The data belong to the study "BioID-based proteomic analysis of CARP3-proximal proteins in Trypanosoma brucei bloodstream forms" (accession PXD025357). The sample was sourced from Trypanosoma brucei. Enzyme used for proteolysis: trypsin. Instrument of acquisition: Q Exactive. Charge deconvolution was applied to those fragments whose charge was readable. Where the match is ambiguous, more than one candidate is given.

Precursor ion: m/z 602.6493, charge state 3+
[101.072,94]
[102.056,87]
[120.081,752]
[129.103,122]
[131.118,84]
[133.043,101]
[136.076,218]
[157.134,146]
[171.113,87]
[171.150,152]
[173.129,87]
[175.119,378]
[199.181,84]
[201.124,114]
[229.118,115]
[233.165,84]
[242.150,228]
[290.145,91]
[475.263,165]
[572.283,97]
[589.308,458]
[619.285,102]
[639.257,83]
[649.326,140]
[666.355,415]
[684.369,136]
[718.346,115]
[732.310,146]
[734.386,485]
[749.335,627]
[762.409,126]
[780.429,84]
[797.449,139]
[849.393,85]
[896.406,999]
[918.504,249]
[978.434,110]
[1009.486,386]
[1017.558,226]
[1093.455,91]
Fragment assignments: 175.119: y1; 475.263: y4; 589.308: y5; 749.335: y6; 896.406: y7; 1009.486: y8; 242.150: b2; 684.369: b6; 797.449: b7; 572.283: y5-NH3; 732.310: y6-NH3; 666.355: b6-H2O; 780.429: b7-NH3; 173.129: int(SI-CO); 201.124: int(SI); 101.072: immonium Q; 120.081: immonium F; 133.043: immonium C(cam)
Sequence: LQINQSIIFC[+57.0215]NSVNR (confident)
Modified residues: carbamidomethylation on C10; Mass error: +0.4 ppm; Intensity explained: 64%; Backbone bonds with an ion: 8 of 14; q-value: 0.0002; Source protein: Probable eukaryotic initiation factor 4A (Tb10.70.3290, Q38BK1); Location: 267-281; Species: Trypanosoma brucei; Residues the ladder does not order: L1-Q2, I3-S6, S12-N14